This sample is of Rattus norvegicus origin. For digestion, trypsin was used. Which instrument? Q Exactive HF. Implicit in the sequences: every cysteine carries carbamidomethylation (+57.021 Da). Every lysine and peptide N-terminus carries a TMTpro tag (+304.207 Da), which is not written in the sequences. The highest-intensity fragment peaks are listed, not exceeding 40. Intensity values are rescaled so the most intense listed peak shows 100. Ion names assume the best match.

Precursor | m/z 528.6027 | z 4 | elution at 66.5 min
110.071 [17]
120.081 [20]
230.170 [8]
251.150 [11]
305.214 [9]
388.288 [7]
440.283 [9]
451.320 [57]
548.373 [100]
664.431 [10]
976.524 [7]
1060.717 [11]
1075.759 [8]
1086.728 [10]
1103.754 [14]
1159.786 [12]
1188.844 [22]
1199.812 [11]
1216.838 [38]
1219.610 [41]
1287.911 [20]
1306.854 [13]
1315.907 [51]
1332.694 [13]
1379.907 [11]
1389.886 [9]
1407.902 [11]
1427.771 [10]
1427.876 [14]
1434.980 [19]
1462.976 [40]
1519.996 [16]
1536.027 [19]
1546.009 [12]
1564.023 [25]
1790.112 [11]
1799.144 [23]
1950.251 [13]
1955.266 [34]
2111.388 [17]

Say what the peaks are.
| m/z | ion |
|---|---|
| 451.320 | y1 +K |
| 548.373 | y2 +P |
| 1103.754 | b4 |
| 1216.838 | b5 +I |
| 1315.907 | b6 +V |
| 1462.976 | b7 +F |
| 1564.023 | b8 +T |
| 1086.728 | b4-NH3 |
| 1199.812 | b5-NH3 |
| 1546.009 | b8-H2O |
| 1075.759 | a4 |
| 1188.844 | a5 |
| 1287.911 | a6 |
| 1434.980 | a7 |
| 1536.027 | a8 |
| 2111.388 | p |
| 120.081 | imm. F |
| 305.214 | tag ion |

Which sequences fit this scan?
1) RKPLIVFTPK - 99%

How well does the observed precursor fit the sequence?
We calculate m/z 528.6026, so the error is +0.2 ppm.

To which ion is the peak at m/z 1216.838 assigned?
Ion b5 is the peak at m/z 1216.838: the first 5 residues (RKPLI), charge 1+.

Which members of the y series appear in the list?
y1 and y2.

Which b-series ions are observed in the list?
b4, b5, b6, b7 and b8.